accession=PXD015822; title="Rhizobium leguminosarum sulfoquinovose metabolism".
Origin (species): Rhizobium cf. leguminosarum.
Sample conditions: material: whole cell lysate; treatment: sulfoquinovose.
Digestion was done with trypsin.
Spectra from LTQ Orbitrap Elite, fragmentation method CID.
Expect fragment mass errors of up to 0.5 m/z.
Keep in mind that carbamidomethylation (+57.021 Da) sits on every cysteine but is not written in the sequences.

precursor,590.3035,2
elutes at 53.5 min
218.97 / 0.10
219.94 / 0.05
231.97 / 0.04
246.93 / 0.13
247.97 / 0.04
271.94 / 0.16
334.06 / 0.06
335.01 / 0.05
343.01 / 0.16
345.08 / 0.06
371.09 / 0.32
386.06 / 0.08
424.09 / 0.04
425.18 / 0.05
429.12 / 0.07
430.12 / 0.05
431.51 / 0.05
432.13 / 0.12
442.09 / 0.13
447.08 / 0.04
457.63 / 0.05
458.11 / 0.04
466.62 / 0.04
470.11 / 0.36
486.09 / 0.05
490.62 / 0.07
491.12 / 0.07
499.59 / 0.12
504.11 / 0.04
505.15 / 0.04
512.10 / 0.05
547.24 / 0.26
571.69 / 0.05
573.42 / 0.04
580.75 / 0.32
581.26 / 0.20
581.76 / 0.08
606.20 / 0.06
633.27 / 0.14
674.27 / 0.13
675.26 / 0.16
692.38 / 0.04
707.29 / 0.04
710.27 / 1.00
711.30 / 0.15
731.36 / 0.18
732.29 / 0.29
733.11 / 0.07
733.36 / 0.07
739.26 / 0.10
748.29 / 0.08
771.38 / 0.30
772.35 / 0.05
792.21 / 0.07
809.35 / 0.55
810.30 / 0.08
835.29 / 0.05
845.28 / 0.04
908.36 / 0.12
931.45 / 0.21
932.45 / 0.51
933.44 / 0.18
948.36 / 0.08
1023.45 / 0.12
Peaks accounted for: 231.97: y2 | 271.94: b3 | 345.08: y3 | 371.09: b4 | 432.13: y4 | 470.11: b5 | 547.24: y5 | 581.26: precursor-H2O²⁺ | 633.27: b6 | 710.27: y6 | 711.30: y6 M+1 | 748.29: b7 | 792.21: y7-NH3 | 809.35: y7 | 810.30: y7 M+1 | 835.29: b8 | 908.36: y8 | 948.36: b9 | 1023.45: y9
Best hit: GVDVVYDSIGR
Posterior probability: 0.99
Precursor mass error: -0.6 ppm
Intensity explained: 46%
Order taken from the database: G1-V2, G10-R11